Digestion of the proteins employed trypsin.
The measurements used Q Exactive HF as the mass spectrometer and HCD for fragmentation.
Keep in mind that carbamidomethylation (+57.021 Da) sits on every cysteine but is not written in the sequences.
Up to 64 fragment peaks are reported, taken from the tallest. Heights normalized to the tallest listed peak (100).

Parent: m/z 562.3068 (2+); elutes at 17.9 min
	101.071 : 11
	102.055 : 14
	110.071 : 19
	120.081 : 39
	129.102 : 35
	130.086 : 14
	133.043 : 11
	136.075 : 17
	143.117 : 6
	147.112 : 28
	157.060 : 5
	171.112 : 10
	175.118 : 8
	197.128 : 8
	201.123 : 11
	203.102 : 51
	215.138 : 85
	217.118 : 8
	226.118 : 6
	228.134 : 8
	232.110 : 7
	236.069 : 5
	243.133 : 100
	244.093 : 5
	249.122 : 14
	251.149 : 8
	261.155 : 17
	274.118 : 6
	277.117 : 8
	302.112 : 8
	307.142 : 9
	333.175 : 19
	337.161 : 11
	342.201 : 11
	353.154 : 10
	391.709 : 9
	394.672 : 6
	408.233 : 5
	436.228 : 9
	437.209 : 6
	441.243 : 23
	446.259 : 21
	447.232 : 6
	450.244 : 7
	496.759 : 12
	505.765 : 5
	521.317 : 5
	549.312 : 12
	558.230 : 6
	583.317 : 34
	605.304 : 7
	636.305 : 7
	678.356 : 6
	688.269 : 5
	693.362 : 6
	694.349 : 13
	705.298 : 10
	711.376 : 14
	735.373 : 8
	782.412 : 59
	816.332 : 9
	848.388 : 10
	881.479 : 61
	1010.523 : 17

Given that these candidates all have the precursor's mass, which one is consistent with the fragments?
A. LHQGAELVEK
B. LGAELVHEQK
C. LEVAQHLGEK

Select C (LEVAQHLGEK).

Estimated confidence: confident, 99%
Marked peaks:
immonium Q	101.07
immonium E	102.06
immonium H	110.07
y1-H2O+	129.10
y1-NH3+	130.09
internal VA-CO	143.12
y1+	147.11
internal VA	171.11
a2+	215.14
b2+	243.13
internal HL	251.15
y3+	333.18
internal AQH	337.16
b3+	342.20
y7++	391.71
internal VAQH	436.23
internal HLGE	437.21
y8++	441.24
y4+	446.26
internal AQHL	450.24
y9-H2O++	496.76
y9++	505.77
y5+	583.32
b6+	678.36
y6-H2O+	693.36
y6-NH3+	694.35
y6+	711.38
y7+	782.41
y8+	881.48
y9+	1010.52